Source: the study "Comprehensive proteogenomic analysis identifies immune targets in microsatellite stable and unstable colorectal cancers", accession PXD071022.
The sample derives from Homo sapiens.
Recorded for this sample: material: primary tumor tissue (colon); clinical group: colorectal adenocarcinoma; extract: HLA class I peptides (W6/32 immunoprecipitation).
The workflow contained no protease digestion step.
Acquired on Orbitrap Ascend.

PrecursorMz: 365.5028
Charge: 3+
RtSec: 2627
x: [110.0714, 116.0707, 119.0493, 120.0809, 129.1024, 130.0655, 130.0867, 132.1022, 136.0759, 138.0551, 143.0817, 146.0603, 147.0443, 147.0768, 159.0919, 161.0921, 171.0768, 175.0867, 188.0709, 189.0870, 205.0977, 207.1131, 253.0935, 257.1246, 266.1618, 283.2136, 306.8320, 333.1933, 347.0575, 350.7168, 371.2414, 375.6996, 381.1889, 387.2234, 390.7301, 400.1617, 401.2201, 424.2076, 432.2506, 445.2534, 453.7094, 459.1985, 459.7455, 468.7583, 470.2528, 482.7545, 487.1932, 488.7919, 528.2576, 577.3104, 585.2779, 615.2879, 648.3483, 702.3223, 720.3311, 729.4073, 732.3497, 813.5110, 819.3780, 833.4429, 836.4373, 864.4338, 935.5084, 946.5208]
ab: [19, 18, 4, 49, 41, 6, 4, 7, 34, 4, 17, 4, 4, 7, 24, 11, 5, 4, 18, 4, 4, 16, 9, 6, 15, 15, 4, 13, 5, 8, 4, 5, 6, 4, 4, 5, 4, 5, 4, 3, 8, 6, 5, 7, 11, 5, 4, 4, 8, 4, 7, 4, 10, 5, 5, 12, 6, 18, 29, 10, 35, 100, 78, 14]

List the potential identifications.
STSSFDHKW (confidence 99%)

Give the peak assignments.
205.0977 is y1+ | 333.1933 is y2+ | 470.2528 is y3+ | 585.2779 is y4+ | 732.3497 is y5+ | 819.3780 is y6+ | 453.7094 is y7++ | 189.0870 is b2+ | 171.0768 is b2-H2O+ | 161.0921 is a2+ | 381.1889 is internal DHK | 400.1617 is internal FDH | 487.1932 is internal SFDH | 528.2576 is internal FDHK | 110.0714 is imm(H) | 120.0809 is imm(F) | 159.0919 is imm(W)

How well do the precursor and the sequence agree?
The mass error is +3.4 ppm, as the calculated m/z is 365.5016.

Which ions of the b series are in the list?
b2.

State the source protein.
Brefeldin A-inhibited guanine nucleotide-exchange protein 1 (ARFGEF1, Q9Y6D6), residues 538 to 546.